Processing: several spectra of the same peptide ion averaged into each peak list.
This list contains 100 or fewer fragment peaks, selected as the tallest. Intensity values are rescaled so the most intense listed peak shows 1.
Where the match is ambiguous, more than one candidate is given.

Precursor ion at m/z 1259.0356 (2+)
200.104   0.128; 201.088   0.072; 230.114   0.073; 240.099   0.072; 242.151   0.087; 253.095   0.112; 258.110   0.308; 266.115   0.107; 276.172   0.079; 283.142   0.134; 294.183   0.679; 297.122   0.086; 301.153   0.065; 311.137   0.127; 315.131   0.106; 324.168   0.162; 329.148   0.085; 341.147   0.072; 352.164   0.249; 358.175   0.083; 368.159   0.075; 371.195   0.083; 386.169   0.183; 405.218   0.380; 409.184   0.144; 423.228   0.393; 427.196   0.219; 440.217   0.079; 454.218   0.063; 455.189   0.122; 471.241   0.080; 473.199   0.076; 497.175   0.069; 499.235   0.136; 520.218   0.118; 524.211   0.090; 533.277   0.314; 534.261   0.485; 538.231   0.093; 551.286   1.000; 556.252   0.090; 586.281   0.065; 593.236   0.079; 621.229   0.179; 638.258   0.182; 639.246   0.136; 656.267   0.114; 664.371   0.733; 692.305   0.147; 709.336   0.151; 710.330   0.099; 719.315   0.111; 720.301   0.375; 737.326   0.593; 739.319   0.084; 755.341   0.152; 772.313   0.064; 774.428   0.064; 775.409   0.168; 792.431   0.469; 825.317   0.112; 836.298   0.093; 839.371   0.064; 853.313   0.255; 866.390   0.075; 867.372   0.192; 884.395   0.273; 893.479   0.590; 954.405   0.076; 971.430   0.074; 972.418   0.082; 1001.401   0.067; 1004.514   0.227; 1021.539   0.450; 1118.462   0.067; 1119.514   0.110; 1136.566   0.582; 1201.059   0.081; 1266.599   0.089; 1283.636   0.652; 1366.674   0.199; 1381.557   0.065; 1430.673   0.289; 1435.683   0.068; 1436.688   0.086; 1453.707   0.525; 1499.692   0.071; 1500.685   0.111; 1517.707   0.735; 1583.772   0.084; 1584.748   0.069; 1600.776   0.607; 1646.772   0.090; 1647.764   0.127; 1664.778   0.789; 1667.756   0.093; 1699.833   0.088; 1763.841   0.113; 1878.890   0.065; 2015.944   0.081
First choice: AGAEGSS(+79.97)NVFSM(+15.99)FDQTQIQEFK
Certainty: 0.80
Other contenders: AGAEGS(+79.97)SNVFSM(+15.99)FDQTQIQEFK (prob. 0.20)
These differ only in where the modification sits.
Species: Mus musculus
Fragment matches for the first candidate:
b3: 200.104
internal AE: 201.088
internal QT: 230.114
internal QE-H2O: 240.099
internal QI: 242.151
internal QE: 258.110
y2-H2O: 276.172
y2: 294.183
a4: 301.153
b4-H2O: 311.137
internal GAEG: 315.131
b4: 329.148
a5: 358.175
b5-H2O: 368.159
internal IQE: 371.195
b5: 386.169
y3-H2O: 405.218
y3: 423.228
b6-H2O: 455.189
b6: 473.199
internal SM(+15.99)FD: 497.175
y4-H2O: 533.277
y4-NH3: 534.261
y4: 551.286
b8-H3PO4: 656.267
y5: 664.371
b9-H3PO4: 755.341
y6-NH3: 775.409
y6: 792.431
a9: 825.317
b9: 853.313
y7: 893.479
y8-NH3: 1004.514
y8: 1021.539
y9: 1136.566
y10-NH3: 1266.599
y10: 1283.636
y11-CH4SO: 1366.674
y11: 1430.673
y12-CH4SO: 1453.707
y12-H2O: 1499.692
y12-NH3: 1500.685
y12: 1517.707
y13-CH4SO: 1600.776
y13-H2O: 1646.772
y13-H2O+i: 1647.764
y13: 1664.778
y14-CH4SO: 1699.833
y14: 1763.841

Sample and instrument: The sample analysed here came from Mus musculus. The data were collected using HCD fragmentation.